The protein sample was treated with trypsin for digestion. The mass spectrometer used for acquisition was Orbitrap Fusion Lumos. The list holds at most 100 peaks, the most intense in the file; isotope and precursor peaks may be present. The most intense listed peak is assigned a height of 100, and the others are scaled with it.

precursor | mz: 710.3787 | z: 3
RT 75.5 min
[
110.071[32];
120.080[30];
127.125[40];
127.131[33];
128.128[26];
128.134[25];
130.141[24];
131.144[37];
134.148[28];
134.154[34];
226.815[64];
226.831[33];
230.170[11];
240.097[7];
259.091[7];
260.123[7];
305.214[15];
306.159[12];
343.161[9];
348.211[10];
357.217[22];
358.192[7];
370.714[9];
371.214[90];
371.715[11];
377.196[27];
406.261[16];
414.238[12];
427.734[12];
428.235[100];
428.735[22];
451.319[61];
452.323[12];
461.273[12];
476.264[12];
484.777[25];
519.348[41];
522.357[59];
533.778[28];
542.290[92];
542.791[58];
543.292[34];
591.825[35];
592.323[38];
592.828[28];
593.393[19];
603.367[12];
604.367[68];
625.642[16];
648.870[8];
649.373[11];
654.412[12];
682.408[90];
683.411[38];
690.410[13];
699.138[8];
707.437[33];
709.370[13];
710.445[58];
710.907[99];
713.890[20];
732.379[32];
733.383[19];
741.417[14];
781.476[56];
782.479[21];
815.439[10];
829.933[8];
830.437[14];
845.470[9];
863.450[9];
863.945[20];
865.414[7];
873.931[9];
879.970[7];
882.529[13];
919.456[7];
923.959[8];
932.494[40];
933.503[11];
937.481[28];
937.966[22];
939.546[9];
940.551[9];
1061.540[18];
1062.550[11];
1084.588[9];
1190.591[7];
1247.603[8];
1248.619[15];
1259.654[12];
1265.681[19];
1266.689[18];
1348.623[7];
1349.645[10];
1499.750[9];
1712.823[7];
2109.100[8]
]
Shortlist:
  [+304.2071]-TLYVTGEESLQQVAMR	firm
Elemental formula: C86[13C]7H154N22[15N]2O30S | Monoisotopic mass: 2128.1159 Da | Share of listed intensity explained: 32% | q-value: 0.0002 | Order not shown by the fragments: M15-R16
Annotation:
682.408: b3
781.476: b4
519.348: b2
932.494: y8
127.125: reporter
683.411: b3 isotope
131.144: reporter
134.154: reporter
127.131: reporter
732.379: y6
134.148: reporter
377.196: y3
128.128: reporter
128.134: reporter
130.141: reporter
782.479: b4 isotope
733.383: y6 isotope
1061.540: y9
406.261: b1
305.214: tag ion
882.529: b5
654.412: a3
306.159: y2
476.264: y4
933.503: y8 isotope
1062.550: y9 isotope
939.546: b6
940.551: b6 isotope
845.470: y7
1247.603: y11
1190.591: y10